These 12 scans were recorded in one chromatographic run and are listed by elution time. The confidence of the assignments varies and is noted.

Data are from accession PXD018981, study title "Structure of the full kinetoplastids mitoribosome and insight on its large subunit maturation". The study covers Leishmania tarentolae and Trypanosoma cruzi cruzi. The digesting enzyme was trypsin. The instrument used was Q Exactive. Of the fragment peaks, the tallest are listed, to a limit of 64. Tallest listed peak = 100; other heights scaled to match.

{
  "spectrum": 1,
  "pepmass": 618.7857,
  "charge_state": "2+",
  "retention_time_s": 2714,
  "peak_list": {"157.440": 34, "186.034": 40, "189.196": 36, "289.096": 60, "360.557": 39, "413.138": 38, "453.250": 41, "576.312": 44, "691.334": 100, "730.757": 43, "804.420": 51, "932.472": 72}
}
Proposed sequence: GSC(+57.02)GALN(+0.98)SNTVR
Confidence: 85%
Runners-up: none
Modifications: carbamidomethylation on C3 and deamidation on N7 | Explained intensity: 55% | Cleavages seen: 4 of 11
Peak labels: 576.31 -> y5, 691.33 -> y6, 804.42 -> y7, 932.47 -> y9, 289.10 -> int C(+57.02)GA

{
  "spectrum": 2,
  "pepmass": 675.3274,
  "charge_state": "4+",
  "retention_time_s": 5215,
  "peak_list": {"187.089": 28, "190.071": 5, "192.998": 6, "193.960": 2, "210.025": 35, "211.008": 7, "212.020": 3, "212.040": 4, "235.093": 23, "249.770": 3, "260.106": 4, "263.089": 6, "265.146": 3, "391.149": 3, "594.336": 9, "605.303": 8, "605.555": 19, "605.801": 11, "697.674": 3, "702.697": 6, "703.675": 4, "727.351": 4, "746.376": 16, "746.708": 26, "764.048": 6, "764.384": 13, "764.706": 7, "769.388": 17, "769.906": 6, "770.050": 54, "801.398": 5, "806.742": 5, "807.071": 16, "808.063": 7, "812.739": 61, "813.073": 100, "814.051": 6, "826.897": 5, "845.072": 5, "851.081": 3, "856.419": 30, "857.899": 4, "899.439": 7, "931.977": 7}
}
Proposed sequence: MMQAMSRPLN(+0.98)ADRTITGNDGRFSK
Confidence: 85%
Runners-up: none
Modifications: deamidation on N10 | Explained intensity: 61% | Cleavages seen: 9 of 23
Peak labels: 594.34 -> y5, 769.39 -> y14^2, 826.90 -> y15^2, 931.98 -> y17^2, 702.70 -> y19^3, 746.38 -> y20^3, 770.05 -> y21^3, 812.74 -> y22^3, 856.42 -> y23^3, 263.09 -> b2, 391.15 -> b3, 235.09 -> a2, 746.71 -> y20^3+i, 813.07 -> y22^3+i

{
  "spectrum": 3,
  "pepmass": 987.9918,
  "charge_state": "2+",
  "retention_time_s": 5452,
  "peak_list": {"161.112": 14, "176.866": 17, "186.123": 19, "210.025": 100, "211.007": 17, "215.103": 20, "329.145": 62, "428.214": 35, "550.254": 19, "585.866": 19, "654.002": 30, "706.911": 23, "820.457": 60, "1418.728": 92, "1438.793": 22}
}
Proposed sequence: DVNVQPEGDSLPGKDLYK isolated at M+1
Confidence: 80%
Runners-up: DVNVQ(+0.98)PEGDSLPGKDLYK [5%]
Peak labels (top candidate): 820.46 -> y7, 1418.73 -> y13, 215.10 -> b2, 329.15 -> b3, 428.21 -> b4, 186.12 -> int GK

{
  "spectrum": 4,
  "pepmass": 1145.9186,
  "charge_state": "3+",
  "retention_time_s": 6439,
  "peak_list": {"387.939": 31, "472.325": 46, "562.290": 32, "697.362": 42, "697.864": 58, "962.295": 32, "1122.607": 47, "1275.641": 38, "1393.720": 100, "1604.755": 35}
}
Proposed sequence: LLEGDTQEQQQAKTQTIQPSSPHGPFDLAIR isolated at M+2
Confidence: 55%
Runners-up: none
Peak labels: 472.33 -> y4, 1122.61 -> y10, 1393.72 -> y13, 697.36 -> y13^2, 697.86 -> y13^2+i

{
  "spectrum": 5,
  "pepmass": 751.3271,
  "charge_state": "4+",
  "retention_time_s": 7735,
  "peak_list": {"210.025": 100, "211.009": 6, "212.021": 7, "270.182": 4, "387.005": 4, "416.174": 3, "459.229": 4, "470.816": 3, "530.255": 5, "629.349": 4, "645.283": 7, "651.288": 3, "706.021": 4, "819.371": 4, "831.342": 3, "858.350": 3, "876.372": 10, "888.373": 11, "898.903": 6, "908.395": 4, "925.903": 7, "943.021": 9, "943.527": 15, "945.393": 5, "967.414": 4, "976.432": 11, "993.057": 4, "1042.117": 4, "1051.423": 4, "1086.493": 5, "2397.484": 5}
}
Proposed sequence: KASDGADADGYTVDILQDALSSEDNEKH and a calcium ion in place of two protons (+37.947 Da), position not fixed by the fragments
Confidence: 40%
Runners-up: none
Peak labels: 858.35 -> y7, 945.39 -> y8, 876.37 -> y15^2, 925.90 -> y16^2, 976.43 -> y17^2, 651.29 -> y17^3, 1086.49 -> y19^2, 459.23 -> b5, 530.26 -> b6, 645.28 -> b7, 831.34 -> b9, 416.17 -> b9^2, 888.37 -> b10, 1051.42 -> b11, 967.41 -> y17-H2O^2

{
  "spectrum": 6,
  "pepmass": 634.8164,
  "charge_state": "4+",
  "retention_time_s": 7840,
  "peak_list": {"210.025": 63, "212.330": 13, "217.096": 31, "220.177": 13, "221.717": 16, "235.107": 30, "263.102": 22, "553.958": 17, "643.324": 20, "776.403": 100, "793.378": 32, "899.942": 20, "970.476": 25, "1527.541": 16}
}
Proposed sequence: FDFSKLNVN(+0.98)GGAMALGHPFAATGGR
Confidence: 80%
Runners-up: none
Peak labels: 776.40 -> y8, 970.48 -> y10, 643.32 -> y13^2, 793.38 -> y17^2, 899.94 -> y19^2, 263.10 -> b2, 235.11 -> a2

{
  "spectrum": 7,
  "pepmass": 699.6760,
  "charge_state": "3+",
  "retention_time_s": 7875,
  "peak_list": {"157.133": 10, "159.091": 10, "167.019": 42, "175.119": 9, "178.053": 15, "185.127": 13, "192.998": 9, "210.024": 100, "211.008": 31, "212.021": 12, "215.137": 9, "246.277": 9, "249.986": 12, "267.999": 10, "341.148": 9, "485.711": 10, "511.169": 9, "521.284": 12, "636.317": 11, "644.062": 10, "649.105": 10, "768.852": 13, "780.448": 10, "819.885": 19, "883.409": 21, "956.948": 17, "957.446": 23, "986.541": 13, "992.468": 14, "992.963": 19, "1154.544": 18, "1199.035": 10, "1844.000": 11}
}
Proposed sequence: IAFQTSLGTPEFFDMSKR with a sodium ion in place of a proton (+21.982 Da); the site is not settled
Confidence: 40%
Runners-up: none
Peak labels: 175.12 -> y1, 521.28 -> y4, 636.32 -> y5, 768.85 -> y13^2, 883.41 -> y15^2, 956.95 -> y16^2, 992.47 -> y17^2, 185.13 -> b2, 157.13 -> a2, 957.45 -> y16^2+i, 992.96 -> y17^2+i

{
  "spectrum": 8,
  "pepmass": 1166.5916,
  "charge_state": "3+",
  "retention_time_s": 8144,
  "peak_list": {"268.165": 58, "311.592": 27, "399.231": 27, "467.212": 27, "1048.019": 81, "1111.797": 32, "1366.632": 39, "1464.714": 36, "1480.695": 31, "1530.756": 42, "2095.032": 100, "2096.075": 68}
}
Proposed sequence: IGPIGVESFQFNIPTEVGFVEHYNNLEYKR isolated at M+1
Confidence: 60%
Runners-up: none
Peak labels: 1464.71 -> y11, 2095.03 -> y17, 1048.02 -> y17^2, 1480.70 -> y24^2, 268.17 -> b3

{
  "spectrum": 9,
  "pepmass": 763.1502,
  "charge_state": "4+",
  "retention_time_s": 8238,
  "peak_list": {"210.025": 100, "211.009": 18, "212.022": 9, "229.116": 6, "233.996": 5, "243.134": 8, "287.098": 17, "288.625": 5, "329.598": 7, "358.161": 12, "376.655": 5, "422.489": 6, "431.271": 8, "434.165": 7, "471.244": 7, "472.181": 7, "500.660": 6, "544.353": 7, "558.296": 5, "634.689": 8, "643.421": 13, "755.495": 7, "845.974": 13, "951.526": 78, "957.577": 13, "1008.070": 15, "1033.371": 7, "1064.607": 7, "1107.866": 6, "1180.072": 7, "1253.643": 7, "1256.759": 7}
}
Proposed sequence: N(+0.98)GNFMDLELLPNPSHLEAVNSLVLGKAR
Confidence: 75%
Runners-up: NGN(+0.98)FMDLELLPNPSHLEAVNSLVLGKAR [10%]
Peak labels (top candidate): 431.27 -> y4, 544.35 -> y5, 643.42 -> y6, 957.58 -> y9, 845.97 -> y16^2, 951.53 -> y18^2, 634.69 -> y18^3, 1008.07 -> y19^2, 1064.61 -> y20^2, 287.10 -> b3, 434.17 -> b4, 229.12 -> int DL, 243.13 -> int LE, 358.16 -> int DLE, 471.24 -> int DLEL

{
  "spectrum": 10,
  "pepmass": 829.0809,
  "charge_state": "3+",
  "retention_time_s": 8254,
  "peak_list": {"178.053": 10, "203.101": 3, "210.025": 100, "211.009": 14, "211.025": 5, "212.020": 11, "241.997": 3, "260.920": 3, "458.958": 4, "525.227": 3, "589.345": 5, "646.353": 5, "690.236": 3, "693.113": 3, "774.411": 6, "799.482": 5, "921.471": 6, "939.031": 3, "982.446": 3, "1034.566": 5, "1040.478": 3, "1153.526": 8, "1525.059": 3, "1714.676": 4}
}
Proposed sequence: SLYHDYLFNPAEIFQSDGLVR isolated at M+1
Confidence: 90%
Runners-up: none
Modifications: none | Explained intensity: 15% | Cleavages seen: 5 of 20
Peak labels: 646.35 -> y6, 774.41 -> y7, 921.47 -> y8, 1034.57 -> y9, 1153.53 -> b9, 1040.48 -> b18-H2O^2

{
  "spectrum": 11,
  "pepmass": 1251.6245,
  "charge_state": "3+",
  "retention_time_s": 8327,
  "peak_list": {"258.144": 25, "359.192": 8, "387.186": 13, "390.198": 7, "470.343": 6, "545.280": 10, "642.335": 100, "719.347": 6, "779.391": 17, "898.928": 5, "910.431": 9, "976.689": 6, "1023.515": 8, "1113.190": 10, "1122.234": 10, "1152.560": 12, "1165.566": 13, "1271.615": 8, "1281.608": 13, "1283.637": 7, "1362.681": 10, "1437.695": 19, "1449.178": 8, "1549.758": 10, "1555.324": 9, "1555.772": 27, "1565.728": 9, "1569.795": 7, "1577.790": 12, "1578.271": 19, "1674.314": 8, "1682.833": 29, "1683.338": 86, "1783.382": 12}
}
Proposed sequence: SVAEPIGTVEQVRN(+0.98)AYQITEQGVEELMHPPSWR isolated at M+1
Confidence: 45%
Runners-up: SVAEPIGTVEQVRNAYQITEQGVEELMHPPSWR isolated at M+2 [20%]; SVAEPIGTVEQVRNAYQ(+0.98)ITEQGVEELMHPPSWR isolated at M+1 [10%]; SVAEPIGTVEQVRNAYQITEQ(+0.98)GVEELMHPPSWR isolated at M+1 [10%]
Peak labels (top candidate): 545.28 -> y4, 642.34 -> y5, 779.39 -> y6, 390.20 -> y6^2, 910.43 -> y7, 1023.52 -> y8, 1152.56 -> y9, 1281.61 -> y10, 1437.70 -> y12, 719.35 -> y12^2, 1565.73 -> y13, 1271.62 -> y21^2, 1549.76 -> y26^2, 1578.27 -> y27^2, 1683.34 -> y29^2, 1165.57 -> y30^3, 1783.38 -> y31^2, 258.14 -> b3, 387.19 -> b4, 1555.77 -> b28^2, 1362.68 -> y11-H2O, 1674.31 -> y29-H2O^2, 359.19 -> a4

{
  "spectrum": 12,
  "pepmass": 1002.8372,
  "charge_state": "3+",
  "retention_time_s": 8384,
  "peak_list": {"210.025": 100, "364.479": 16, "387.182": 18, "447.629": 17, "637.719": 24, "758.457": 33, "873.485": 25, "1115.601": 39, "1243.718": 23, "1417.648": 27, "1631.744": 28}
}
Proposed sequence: VDQSC(+57.02)EMLRQLGVDMKELDQAALSIR isolated at M+1
Confidence: 60%
Runners-up: none
Peak labels: 758.46 -> y7, 873.49 -> y8, 1115.60 -> y10, 1243.72 -> y11, 1417.65 -> b12, 1631.74 -> b14